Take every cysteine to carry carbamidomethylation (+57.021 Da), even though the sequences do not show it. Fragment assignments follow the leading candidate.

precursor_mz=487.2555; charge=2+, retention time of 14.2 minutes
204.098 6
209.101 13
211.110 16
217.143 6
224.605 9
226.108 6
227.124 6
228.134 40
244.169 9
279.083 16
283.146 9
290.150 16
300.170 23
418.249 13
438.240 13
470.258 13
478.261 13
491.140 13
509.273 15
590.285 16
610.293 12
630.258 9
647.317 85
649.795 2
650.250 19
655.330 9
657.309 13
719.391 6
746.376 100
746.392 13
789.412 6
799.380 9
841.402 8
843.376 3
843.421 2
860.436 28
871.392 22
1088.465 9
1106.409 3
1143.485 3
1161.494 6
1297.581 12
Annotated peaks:
- y2 +DR, 290.150
- y3 +K, 418.249
- y5 +GD, 590.285
- y6 +G, 647.317
- y7 +V, 746.376
- y8 +N, 860.436
- b2 +LN, 228.134
- b8, 799.380
- b2-NH3, 211.110
Proposed peptides: {"LNVGGDKDR": "secure"}
Mods: none
Formula: C39H68N14O15
Precursor error: -2.5 ppm
Cleavages seen: 7 of 8
Precursor neutral mass: 972.496 Da

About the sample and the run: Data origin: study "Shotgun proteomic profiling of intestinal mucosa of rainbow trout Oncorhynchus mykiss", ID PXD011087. Sample origin: Oncorhynchus mykiss. Sample conditions: material: posterior intestinal mucosa; treatment: mock exposure (sterile tryptic soya broth); time: 3 days post exposure; extract: FASP tryptic digest. Enzyme: trypsin. Source instrument: TripleTOF 5600.